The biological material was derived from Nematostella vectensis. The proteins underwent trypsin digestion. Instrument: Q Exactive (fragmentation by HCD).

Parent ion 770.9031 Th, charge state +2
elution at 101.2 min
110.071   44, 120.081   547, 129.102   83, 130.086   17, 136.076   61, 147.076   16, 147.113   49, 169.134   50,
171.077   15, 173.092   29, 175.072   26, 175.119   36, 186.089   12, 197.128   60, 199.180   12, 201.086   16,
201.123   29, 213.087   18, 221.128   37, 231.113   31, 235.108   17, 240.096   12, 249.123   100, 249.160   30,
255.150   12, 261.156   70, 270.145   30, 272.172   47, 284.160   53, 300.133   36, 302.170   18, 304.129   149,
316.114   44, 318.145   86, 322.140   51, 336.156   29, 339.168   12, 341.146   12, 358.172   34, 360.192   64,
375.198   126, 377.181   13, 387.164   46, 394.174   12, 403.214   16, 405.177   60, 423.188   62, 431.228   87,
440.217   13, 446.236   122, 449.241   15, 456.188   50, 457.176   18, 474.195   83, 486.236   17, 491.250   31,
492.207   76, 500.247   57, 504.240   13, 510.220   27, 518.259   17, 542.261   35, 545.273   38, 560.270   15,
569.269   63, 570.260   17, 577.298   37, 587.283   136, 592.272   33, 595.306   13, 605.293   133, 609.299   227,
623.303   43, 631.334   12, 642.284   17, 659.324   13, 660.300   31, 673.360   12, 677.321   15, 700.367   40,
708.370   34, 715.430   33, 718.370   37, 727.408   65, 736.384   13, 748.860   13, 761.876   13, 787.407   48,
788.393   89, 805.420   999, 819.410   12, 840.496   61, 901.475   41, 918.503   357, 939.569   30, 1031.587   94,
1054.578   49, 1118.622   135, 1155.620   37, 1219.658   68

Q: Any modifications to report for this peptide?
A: No, none to report.

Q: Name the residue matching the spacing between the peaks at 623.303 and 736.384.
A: The spacing of 113.081 matches leucine or isoleucine (L/I), whose residue mass is 113.084.

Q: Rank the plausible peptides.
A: SSFTSLLPVYANNK
ID confidence: confident

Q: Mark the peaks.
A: 805.420 -> y7+ | 120.081 -> Imm-F | 918.503 -> y8+ | 609.299 -> y5+ | 304.129 -> b3-H2O+ | 1118.622 -> y10+ | 605.293 -> b6-H2O+ | 375.198 -> y3+ | 446.236 -> y4+ | 249.123 -> internal FT | 1031.587 -> y9+ | 788.393 -> y7-NH3+ | 431.228 -> internal PVYA | 318.145 -> internal SFT-H2O | 129.102 -> y1-H2O+ | 492.207 -> b5-H2O+ | 261.156 -> y2+ | 1219.658 -> y11+ | 360.192 -> internal PVY | 423.188 -> b4+ | 136.076 -> Imm-Y | 405.177 -> b4-H2O+ | 197.128 -> internal PV | 284.160 -> internal TSL-H2O | 322.140 -> b3+ | 169.134 -> internal PV-CO | 147.113 -> y1+ | 623.303 -> b6+ | 901.475 -> y8-NH3+ | 545.273 -> internal PVYAN | 718.370 -> b7-H2O+ | 221.128 -> internal FT-CO | 358.172 -> y3-NH3+ | 708.370 -> y6+ | 592.272 -> y5-NH3+ | 231.113 -> internal FT-H2O | 336.156 -> internal SFT | 201.123 -> internal SL | 510.220 -> b5+ | 175.072 -> b2+ | 302.170 -> internal TSL | 130.086 -> y1-NH3+ | 235.108 -> internal SF | 403.214 -> y7++ | 147.076 -> a2+ | 449.241 -> internal FTSL | 736.384 -> b7+ | 595.306 -> a6+ | 186.089 -> internal AN

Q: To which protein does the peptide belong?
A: Uncharacterized protein (NEMVEDRAFT_v1g239950, A7RQD5), residues 151 to 164.

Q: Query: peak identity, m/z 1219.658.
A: m/z 1219.658 is labelled y11+, which refers to the last 11 residues (TSLLPVYANNK), charge 1+.

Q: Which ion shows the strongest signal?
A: m/z 805.420: y7+, the last 7 residues (PVYANNK), charge 1+.

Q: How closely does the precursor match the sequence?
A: Calculated m/z: 770.9039; error: -1.1 ppm.